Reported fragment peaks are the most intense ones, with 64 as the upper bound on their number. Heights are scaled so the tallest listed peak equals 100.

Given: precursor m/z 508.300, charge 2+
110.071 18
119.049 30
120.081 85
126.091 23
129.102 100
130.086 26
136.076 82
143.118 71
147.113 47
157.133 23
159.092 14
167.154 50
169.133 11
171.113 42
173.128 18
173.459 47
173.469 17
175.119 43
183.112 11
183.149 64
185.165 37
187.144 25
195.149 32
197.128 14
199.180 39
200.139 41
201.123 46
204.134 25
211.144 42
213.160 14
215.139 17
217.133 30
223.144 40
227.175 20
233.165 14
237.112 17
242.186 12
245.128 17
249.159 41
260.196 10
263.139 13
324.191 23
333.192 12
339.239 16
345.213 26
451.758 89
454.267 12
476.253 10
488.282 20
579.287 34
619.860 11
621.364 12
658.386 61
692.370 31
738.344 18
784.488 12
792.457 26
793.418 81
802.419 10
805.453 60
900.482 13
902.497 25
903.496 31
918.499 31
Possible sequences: {"IPFGIGQVGK": 0.99}
Mods: none
Calculated mass: 1014.5862 Da
Intensity explained: 30%
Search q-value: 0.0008
Precursor neutral mass: 1014.585 Da
Annotated peaks: 120.08 immonium F; 129.10 y1-H2O; 130.09 y1-NH3; 147.11 y1; 183.15 a2; 204.13 y2; 211.14 b2; 451.76 y9^2; 488.28 y5; 658.39 y7; 805.45 y8

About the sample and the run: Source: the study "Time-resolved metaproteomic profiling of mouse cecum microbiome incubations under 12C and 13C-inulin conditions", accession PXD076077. Digestion enzyme: trypsin. Instrument: Orbitrap Fusion; fragmentation: HCD.